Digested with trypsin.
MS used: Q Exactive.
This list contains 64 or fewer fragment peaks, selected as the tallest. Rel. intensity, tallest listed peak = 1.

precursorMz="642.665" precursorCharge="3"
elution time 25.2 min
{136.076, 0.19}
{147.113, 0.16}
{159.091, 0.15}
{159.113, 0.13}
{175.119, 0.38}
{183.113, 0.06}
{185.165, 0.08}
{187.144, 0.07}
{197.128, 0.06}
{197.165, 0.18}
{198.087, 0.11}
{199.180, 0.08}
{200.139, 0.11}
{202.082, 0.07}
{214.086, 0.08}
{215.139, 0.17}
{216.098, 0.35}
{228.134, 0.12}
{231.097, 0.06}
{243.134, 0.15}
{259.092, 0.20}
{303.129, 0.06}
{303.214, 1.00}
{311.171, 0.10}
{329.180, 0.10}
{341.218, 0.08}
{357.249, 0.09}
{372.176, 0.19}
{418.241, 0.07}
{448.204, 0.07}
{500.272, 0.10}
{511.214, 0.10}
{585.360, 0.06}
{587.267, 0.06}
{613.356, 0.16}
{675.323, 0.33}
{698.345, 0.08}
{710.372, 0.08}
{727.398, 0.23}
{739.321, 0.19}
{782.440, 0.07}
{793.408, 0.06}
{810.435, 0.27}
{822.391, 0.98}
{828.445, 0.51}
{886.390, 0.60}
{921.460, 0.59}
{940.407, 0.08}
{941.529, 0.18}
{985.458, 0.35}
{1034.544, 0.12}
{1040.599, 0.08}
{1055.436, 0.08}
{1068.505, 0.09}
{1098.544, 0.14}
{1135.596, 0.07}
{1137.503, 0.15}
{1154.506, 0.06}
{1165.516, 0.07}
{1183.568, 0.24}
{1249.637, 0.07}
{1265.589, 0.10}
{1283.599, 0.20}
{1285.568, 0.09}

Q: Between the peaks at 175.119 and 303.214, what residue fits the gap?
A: Spacing 128.095 -> lysine (K), residue mass 128.095.

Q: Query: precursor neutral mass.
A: Neutral mass: 1924.973 Da; formula: (m/z − 1.00728) × 3.

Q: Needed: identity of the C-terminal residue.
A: Arginine, R.

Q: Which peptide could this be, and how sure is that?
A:
- KIEEINTLVFM(+15.99)C(+71.04)DKR - 0.90

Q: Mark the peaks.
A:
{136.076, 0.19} unassigned
{147.113, 0.16} unassigned
{159.091, 0.15} unassigned
{159.113, 0.13} unassigned
{175.119, 0.38} y1+
{183.113, 0.06} unassigned
{185.165, 0.08} unassigned
{187.144, 0.07} unassigned
{197.128, 0.06} unassigned
{197.165, 0.18} unassigned
{198.087, 0.11} unassigned
{199.180, 0.08} unassigned
{200.139, 0.11} unassigned
{202.082, 0.07} unassigned
{214.086, 0.08} unassigned
{215.139, 0.17} unassigned
{216.098, 0.35} unassigned
{228.134, 0.12} unassigned
{231.097, 0.06} unassigned
{243.134, 0.15} unassigned
{259.092, 0.20} unassigned
{303.129, 0.06} unassigned
{303.214, 1.00} y2+
{311.171, 0.10} int INT-H2O
{329.180, 0.10} int INT
{341.218, 0.08} unassigned
{357.249, 0.09} unassigned
{372.176, 0.19} int IEE
{418.241, 0.07} y3+
{448.204, 0.07} unassigned
{500.272, 0.10} b4+
{511.214, 0.10} unassigned
{585.360, 0.06} a5+
{587.267, 0.06} unassigned
{613.356, 0.16} b5+
{675.323, 0.33} y5-CH4SO+
{698.345, 0.08} unassigned
{710.372, 0.08} b6-NH3+
{727.398, 0.23} b6+
{739.321, 0.19} y5+
{782.440, 0.07} unassigned
{793.408, 0.06} unassigned
{810.435, 0.27} b7-H2O+
{822.391, 0.98} y6-CH4SO+
{828.445, 0.51} b7+
{886.390, 0.60} y6+
{921.460, 0.59} y7-CH4SO+
{940.407, 0.08} unassigned
{941.529, 0.18} b8+
{985.458, 0.35} y7+
{1034.544, 0.12} y8-CH4SO+
{1040.599, 0.08} b9+
{1055.436, 0.08} unassigned
{1068.505, 0.09} unassigned
{1098.544, 0.14} y8+
{1135.596, 0.07} y9-CH4SO+
{1137.503, 0.15} unassigned
{1154.506, 0.06} unassigned
{1165.516, 0.07} unassigned
{1183.568, 0.24} unassigned
{1249.637, 0.07} y10-CH4SO+
{1265.589, 0.10} unassigned
{1283.599, 0.20} unassigned
{1285.568, 0.09} unassigned

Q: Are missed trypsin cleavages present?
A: Number missed: 2, directly after K1 and K14.